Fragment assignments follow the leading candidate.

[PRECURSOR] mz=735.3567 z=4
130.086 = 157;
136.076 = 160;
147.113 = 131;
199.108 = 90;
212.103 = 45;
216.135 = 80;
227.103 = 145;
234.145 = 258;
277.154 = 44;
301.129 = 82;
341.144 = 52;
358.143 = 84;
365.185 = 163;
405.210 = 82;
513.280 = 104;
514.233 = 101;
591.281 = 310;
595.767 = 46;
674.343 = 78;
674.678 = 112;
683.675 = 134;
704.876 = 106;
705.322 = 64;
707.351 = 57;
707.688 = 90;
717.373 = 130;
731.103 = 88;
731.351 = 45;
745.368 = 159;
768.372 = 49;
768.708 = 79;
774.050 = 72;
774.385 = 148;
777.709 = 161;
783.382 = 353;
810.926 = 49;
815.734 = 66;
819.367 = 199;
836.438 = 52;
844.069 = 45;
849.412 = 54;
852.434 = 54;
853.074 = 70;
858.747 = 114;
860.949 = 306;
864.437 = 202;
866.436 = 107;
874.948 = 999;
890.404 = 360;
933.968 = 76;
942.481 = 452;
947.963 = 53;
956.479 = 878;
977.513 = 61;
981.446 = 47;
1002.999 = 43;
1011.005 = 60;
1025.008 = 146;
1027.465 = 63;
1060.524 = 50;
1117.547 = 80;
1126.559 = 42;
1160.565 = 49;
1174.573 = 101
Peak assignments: 874.948 b15^2, 956.479 b16^2, 890.404 y8, 783.382 b20^3, 591.281 y5, 234.145 y2, 864.437 b7, 819.367 y7, 365.185 y3, 136.076 Imm-Y, 745.368 b19^3, 130.086 y1-NH3, 1025.008 b17^2, 227.103 internal PE, 683.675 b17^3, 147.113 y1, 717.373 b6, 858.747 b22^3, 866.436 b15-NH3^2, 704.876 b11^2, 513.280 b4, 514.233 y9^2, 1174.573 b20^2, 199.108 internal PE-CO, 707.688 b18^3 iso1, 731.103 precursor-NH3^4, 358.143 internal PEM, 301.129 internal YH, 216.135 y2-H2O, 1117.547 b19^2, 815.734 b21^3, 705.322 y6, 1027.465 y9, 977.513 b8, 707.351 b18^3, 947.963 b16-NH3^2, 341.144 internal NPE, 836.438 a7, 1060.524 b18^2, 981.446 y17^2, 595.767 y10^2, 212.103 internal NP, 731.351 precursor-NH3^4 iso1
Assignment: RLENFGFIQFRPGGEYHANNPEMSK - 0.99
Modifications: none | Share of listed intensity explained: 76% | Bonds covered: 15 of 24 | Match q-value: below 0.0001 | Taxon: Cajanus cajan | Observed mass: 2937.398 Da | Order taken from the database: R1-N4, F5-G6, Q9-R11, P12-E15

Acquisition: The material is from Cajanus cajan. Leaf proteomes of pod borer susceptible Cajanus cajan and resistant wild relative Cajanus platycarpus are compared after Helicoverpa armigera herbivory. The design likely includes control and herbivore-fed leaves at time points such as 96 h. Sample conditions: material: leaf. enzyme=trypsin. The spectra were recorded on Q Exactive HF.